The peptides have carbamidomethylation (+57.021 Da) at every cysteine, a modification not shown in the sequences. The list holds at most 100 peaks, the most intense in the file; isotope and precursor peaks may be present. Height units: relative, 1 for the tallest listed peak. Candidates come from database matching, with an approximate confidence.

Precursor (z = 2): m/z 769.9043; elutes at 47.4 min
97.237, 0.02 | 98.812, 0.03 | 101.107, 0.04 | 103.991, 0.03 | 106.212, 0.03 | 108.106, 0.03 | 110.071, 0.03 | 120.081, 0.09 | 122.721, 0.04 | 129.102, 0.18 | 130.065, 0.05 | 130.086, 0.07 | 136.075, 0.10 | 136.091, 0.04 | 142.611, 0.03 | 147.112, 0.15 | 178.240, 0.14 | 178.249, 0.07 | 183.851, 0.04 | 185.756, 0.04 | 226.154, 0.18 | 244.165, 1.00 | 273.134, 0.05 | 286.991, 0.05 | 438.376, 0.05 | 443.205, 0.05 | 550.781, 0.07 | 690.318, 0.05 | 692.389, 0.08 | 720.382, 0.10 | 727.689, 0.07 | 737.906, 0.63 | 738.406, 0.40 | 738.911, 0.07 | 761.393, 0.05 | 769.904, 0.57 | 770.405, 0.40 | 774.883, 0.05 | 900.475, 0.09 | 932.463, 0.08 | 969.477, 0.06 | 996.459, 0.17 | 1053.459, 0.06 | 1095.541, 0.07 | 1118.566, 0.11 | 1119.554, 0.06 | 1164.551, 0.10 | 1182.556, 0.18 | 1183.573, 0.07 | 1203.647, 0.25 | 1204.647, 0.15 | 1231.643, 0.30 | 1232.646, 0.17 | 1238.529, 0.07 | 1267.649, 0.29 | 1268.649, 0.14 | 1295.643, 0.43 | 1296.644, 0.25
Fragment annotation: 101.11 (immonium K) | 120.08 (immonium F) | 129.10 (y1-H2O) | 130.09 (y1-NH3) | 136.08 (immonium Y) | 147.11 (y1) | 226.15 (y2-H2O) | 244.17 (y2) | 443.21 (b3-NH3) | 692.39 (a5) | 720.38 (b5) | 737.91 (parent-CH4SO^2) | 738.41 (parent-CH4SO^2 isotope) | 738.91 (parent-CH4SO^2 2nd isotope) | 761.39 (parent-NH3^2) | 769.90 (parent^2) | 770.41 (parent^2 isotope) | 932.46 (b7-CH4SO) | 996.46 (b7) | 1118.57 (b9-CH4SO) | 1164.55 (b9-H2O) | 1182.56 (b9) | 1231.64 (b10-CH4SO) | 1232.65 (b10-CH4SO isotope) | 1267.65 (a10) | 1268.65 (a10 isotope) | 1295.64 (b10) | 1296.64 (b10 isotope)
Putative IDs:
  (+26.02)-RYNLFM(+15.99)EVSLPK [fair]

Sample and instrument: Organism: Prevotella intermedia ATCC 25611 = DSM 20706. Sample details: strain: ATCC 25611; medium: brain-heart infusion and tryptic soy broth with hemin, vitamin K and cysteine; time: 24 h growth. Enzymatic digestion was performed using trypsin. Mass spectrometer Orbitrap Fusion Lumos, fragmentation HCD.